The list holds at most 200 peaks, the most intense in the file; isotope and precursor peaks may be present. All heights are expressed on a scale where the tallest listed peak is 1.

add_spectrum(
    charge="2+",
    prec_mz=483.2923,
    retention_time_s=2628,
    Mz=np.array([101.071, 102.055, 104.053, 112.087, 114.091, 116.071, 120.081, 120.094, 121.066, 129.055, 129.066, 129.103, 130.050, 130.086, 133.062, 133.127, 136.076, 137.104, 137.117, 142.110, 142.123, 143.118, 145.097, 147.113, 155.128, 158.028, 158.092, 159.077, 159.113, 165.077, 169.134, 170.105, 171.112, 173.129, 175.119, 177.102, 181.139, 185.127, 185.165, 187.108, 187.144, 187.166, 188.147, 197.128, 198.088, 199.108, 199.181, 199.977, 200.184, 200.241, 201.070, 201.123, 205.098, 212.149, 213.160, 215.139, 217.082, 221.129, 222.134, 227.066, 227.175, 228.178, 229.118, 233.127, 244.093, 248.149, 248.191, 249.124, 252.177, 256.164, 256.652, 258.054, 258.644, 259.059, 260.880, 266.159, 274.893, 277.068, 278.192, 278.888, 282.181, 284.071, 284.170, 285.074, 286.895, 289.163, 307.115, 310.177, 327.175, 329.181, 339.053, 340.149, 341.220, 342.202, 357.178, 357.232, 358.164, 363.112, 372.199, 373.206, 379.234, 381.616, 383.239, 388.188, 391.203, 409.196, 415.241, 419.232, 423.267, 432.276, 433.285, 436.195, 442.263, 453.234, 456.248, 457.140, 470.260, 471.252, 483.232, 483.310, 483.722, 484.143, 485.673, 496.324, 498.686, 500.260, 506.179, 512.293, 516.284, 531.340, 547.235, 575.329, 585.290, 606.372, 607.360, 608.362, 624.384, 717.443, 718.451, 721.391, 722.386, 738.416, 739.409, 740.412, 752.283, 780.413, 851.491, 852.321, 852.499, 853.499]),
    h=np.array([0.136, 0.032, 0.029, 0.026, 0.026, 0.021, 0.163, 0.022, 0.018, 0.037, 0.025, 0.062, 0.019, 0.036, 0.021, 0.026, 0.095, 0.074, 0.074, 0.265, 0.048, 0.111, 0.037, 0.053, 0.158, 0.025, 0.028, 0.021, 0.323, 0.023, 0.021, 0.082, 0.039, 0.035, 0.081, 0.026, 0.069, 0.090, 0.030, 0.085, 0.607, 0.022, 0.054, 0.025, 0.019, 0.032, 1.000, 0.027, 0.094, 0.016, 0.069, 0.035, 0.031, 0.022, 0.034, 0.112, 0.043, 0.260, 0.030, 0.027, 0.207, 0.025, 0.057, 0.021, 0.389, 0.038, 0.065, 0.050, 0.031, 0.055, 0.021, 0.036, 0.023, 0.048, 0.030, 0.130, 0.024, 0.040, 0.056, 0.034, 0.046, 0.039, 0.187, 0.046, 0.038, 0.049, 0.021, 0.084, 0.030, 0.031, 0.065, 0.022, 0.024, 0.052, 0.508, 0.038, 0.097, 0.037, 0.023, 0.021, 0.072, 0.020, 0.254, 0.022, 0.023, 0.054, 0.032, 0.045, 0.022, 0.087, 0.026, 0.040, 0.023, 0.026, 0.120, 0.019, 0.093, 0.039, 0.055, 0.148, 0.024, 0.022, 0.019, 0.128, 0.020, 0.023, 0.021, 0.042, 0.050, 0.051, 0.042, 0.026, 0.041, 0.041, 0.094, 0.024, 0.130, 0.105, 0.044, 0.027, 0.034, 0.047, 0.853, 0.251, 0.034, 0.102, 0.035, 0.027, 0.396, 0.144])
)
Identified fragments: imm(Q) 101.071, imm(E) 102.055, y1-H2O 137.117, y1 155.128, a2 199.181, a2 M+1 200.184, b2 227.175, b2 M+1 228.178, y2-H2O 266.159, y2 284.170, int QIV 341.220, b3 342.202, int LDQ 357.178, y3 383.239, b4-NH3 453.234, int DQIV 456.248, b4 470.260, y4 496.324, y5-H2O 606.372, y5-NH3 607.360, y5-NH3 M+1 608.362, y5 624.384, y6-H2O 721.391, y6-NH3 722.386, y6 739.409, y6 M+1 740.412, y7 852.499, y7 M+1 853.499
Proposed peptides:
1. LLDQIVEK(+8) - very high
Modifications: a heavy SILAC label on K8
Molecular formula: C37[13C]6H76N8[15N]2O14
Theoretical neutral mass: 964.5684 Da
Precursor mass error: +1.7 ppm
Share of listed intensity explained: 43%
Species: Homo sapiens
Observed mass: 964.570 Da
Residues whose order the peaks leave open: none

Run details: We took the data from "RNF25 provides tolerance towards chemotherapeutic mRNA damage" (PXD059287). Species sampled: Homo sapiens. Sample conditions: strain: HAP1; material: cells; dose: 5 µM; time: 4 hours; extract: diGly (ubiquitin remnant) peptide enrichment. The digest was prepared with trypsin. Measured on Q Exactive Plus (HCD).